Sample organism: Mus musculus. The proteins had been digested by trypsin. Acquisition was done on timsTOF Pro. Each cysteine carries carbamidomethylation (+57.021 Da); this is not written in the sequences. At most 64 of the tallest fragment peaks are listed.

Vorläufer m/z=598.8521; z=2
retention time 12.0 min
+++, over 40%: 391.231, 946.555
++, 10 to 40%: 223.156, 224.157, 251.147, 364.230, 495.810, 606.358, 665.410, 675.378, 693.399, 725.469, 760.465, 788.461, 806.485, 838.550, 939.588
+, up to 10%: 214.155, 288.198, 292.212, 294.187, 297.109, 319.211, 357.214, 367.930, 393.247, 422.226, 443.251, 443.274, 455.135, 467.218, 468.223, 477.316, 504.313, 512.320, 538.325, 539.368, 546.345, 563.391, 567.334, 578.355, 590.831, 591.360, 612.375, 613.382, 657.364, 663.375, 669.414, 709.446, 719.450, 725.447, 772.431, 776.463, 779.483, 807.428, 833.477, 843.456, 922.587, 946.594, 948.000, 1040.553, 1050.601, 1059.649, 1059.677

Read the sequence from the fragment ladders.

Precursor at m/z 598.8521 and 2+, hence neutral mass 1195.690 Da.

From the C-terminus, the y series, with water plus one proton (19.018) as its origin:
y2 294.187: +275.169 = a gap consistent with F + K
y3 391.231: +97.044 = P
y4 504.313: +113.082 = L/I
y5 591.360: +87.047 = S
y7 833.477: +242.117 = a gap consistent with E + L/I, or N + Q
y8 946.555: +113.078 = L/I
y9 1059.649: +113.094 = L/I
MH+ exceeds the last y ion by 137.05, corresponding to H

Start at 1.007 (a proton) and follow the b series from the N-terminus:
b2 251.147: +250.140 = a gap consistent with H + L/I
b3 364.230: +113.083 = L/I
b4 477.316: +113.086 = L/I
b5 606.358: +129.042 = E
b6 693.399: +87.041 = S
b7 806.485: +113.086 = L/I
b9 1050.601: +244.116 = a gap consistent with F + P, or L/I + M
Last b -> MH+ - H2O (whole peptide): 128.09 = K

From b 1050.601, y 294.187 and the neutral mass: 147.08 = F

The spectrum matches HILLESIPFK, whose calculated mass is 1195.696 Da. These steps cannot tell L from I.

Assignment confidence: 99%
Fragment annotation:
mz,ion
223.156,a2
251.147,b2
294.187,y2
364.230,b3
391.231,y3
443.251,internal LLES
477.316,b4
504.313,y4
591.360,y5
606.358,b5
675.378,b6-H2O
693.399,b6
788.461,b7-H2O
806.485,b7
833.477,y7
946.555,y8
1050.601,b9
1059.649,y9